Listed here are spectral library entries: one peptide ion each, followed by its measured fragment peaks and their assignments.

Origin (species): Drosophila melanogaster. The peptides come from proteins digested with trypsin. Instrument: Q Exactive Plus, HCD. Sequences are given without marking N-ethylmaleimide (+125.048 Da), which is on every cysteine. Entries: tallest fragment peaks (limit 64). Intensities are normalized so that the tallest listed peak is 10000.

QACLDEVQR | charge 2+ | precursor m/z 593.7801
84.045;1188 imm(E-18)
84.081;1283
86.097;6084 imm(L/I)
91.058;1411
97.170;861
101.071;1486 a1
102.056;705 imm(E)
110.072;1259
120.081;2034
129.102;2218
136.076;1871
147.113;846
155.082;846
167.082;764
172.108;925 a2
175.119;1873 y1
182.093;1154 b2-18
185.092;907
201.069;1948
203.118;1676
207.113;4570
235.108;3894
237.124;5361
239.095;1913
251.121;1989
265.118;1348
276.167;1820
279.117;835
285.010;1490
296.124;895
299.062;1296
303.019;685
303.178;1095 y2
314.153;1821
342.148;818
355.070;10000
373.081;1235
402.246;831 y3
411.133;2354 b3-17
481.567;2900
481.902;2010
482.234;1555
531.289;1973 y4
584.775;8491 precursor-18^2
629.295;871 y5-17
636.277;688
643.314;696
646.316;3586 y5
673.321;2825
707.314;999
721.847;8613
731.892;1252
759.399;1544 y6
771.384;1409
771.883;1519
843.431;823
844.447;1058
857.401;888
907.430;1487
921.401;1964
987.457;2632 y7
1058.489;662 y8
1062.558;703
1063.559;1349
Probability correct: 99%

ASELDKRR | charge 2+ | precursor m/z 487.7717
70.066;1729
72.081;618
84.045;561 imm(E-18)
84.081;2122 imm(K-17)
86.097;1001 imm(L/I)
97.168;931
97.171;1130
102.055;688 imm(E)
107.407;502
110.072;1196
112.087;1586 imm(R-17)
113.071;587
115.087;680
116.071;503
126.055;547
129.102;4006
130.086;763
141.066;966 b2-18
147.113;1302
157.109;752 y1-18
158.092;518 y1-17
159.076;709 b2
162.596;514
173.294;512
175.119;7570 y1
189.087;578
230.161;4901
251.983;559
270.108;763 b3-18
271.176;557
287.675;693 y4^2
288.119;729 b3
288.203;577
328.198;608
344.217;1325 y5^2
401.202;745 b4
409.722;613
418.996;891
422.735;1130
427.218;498
435.229;595
443.281;924
444.242;561
450.955;650
452.252;747 y7^2
457.755;637
459.314;2000 y3
466.762;520
467.262;749
469.204;559
469.245;559
469.292;971
470.011;557
470.271;949
471.265;1360
478.768;9596 precursor-18^2
479.261;10000 precursor-17^2
483.498;565
516.230;942 b5
553.694;499
714.227;510
743.889;635
800.427;816 b7
818.436;1078
Probability correct: 99%

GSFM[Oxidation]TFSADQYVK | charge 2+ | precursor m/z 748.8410
110.072;2020
120.081;9438 imm(F)
128.107;3743
129.103;4746 y1-18
130.087;2013 y1-17
136.076;3552 imm(Y)
147.113;4924 y1
159.092;817
173.129;2252
175.119;3281
199.144;760
201.123;1204
214.086;2754
215.139;1010
228.135;817
241.191;1577
246.124;1097
246.181;1555 y2
249.090;1360 M[Oxidation]T internal
249.124;942 TF internal
254.150;1299
274.119;5376 b3-18
292.129;3315 b3
295.111;1288 FM[Oxidation] internal
375.167;882 b4-64
396.159;1014 FM[Oxidation]T internal
409.245;1600 y3
421.155;1798 b4-18
429.181;859
439.167;1299 b4
456.257;1006
476.215;866 b5-64
522.200;1213 b5-18
537.305;1979 y4
594.274;1735 y10-18^2
603.279;826 y10^2
652.331;1852 y5
667.809;802 y11-18^2
669.270;1317 b6-18
691.390;750
707.834;1047
712.385;1108
716.844;837 precursor-64^2
723.367;2798 y6
768.369;1005
803.420;829
810.399;9199 y7
836.185;750
858.936;782
863.438;1002
863.688;1036
863.940;1477
867.692;829
867.946;2296
868.194;1987
896.211;981
957.468;7163 y8
959.495;1688
1040.507;1404 y9-18
1058.517;10000 y9
1141.553;1061 y10-64
1187.538;754 y10-18
1205.552;2097 y10
1326.716;1007
Probability correct: 99%

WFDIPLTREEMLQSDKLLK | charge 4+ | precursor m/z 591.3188
170.060;6138
173.093;840
173.129;743
175.119;1577
183.113;1043
183.150;806
185.165;1235
199.181;1266
200.140;2144
201.123;3997
211.145;750
211.181;1012
219.149;2467
224.031;847
227.176;833
228.135;1127
229.119;682
234.127;930
244.130;759
263.102;1299
289.134;2417
301.151;776
306.160;1823 a2
317.129;961
334.156;766 b2
355.070;706
407.739;804 y7-17^2
414.145;828
432.156;1149
449.182;739 b3
501.377;1152 y4
517.245;784
545.240;842
561.779;795
562.284;936
587.062;2661 precursor-17^4
587.312;4407 precursor-17^4 iso1
595.325;781
601.002;6826 y15^3
635.810;825 b10-17^2
638.696;1088 y16^3
677.040;869 y17^3
690.398;726
696.358;1041
703.435;2571 y6
726.387;1840
752.400;887
765.883;1898
766.398;668
770.920;1558
771.415;4321
786.911;2262
789.470;764
795.922;1069
827.948;1566
831.496;1654 y7
832.953;1218
852.471;1289 y14^2
857.422;1224
891.995;1028 y15-18^2
892.991;1065
900.998;10000 y15^2
944.581;664 y8
970.508;834
Probability correct: 99%

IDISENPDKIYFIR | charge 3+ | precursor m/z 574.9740
120.081;2375 imm(F)
129.102;1373
136.076;1639 imm(Y)
147.113;382
157.134;500
158.093;360 y1-17
159.113;355
173.128;598
175.119;2439 y1
183.113;1875
185.165;425
187.108;456
199.072;461 SE-18 internal
201.123;6562 a2
202.082;555
213.087;307 PD internal
213.160;319
217.082;1088 SE internal
226.082;421
229.118;5483 b2
233.165;1340 FI-28 internal
244.166;301
261.160;900 FI internal
288.203;632 y2
298.140;456 DIS-18 internal
312.156;558
316.150;509 DIS internal
331.125;1287 SEN internal
341.182;584 PDK internal
342.203;340 b3
385.256;328
427.182;499
435.272;982 y3
444.208;463 ISEN internal
465.211;361
503.260;341
526.301;2151 y8^2
559.237;344
583.322;2791 y9^2
598.335;2778 y4
600.279;432
638.840;635 y10-18^2
639.336;734 y10-17^2
642.342;605
647.843;1383 y10^2
682.851;475 y11-17^2
691.359;9019 y11^2
711.419;1974 y5
738.896;423 y12-18^2
739.393;598 y12-17^2
747.901;10000 y12^2
759.353;439
760.363;587
796.410;813 y13-18^2
805.414;9487 y13^2
824.394;493
839.512;1542 y6
848.466;466
888.392;914
954.540;713 y7
962.554;309
1051.592;4226 y8
1165.635;1005 y9
1381.713;526 y11
Probability correct: 99%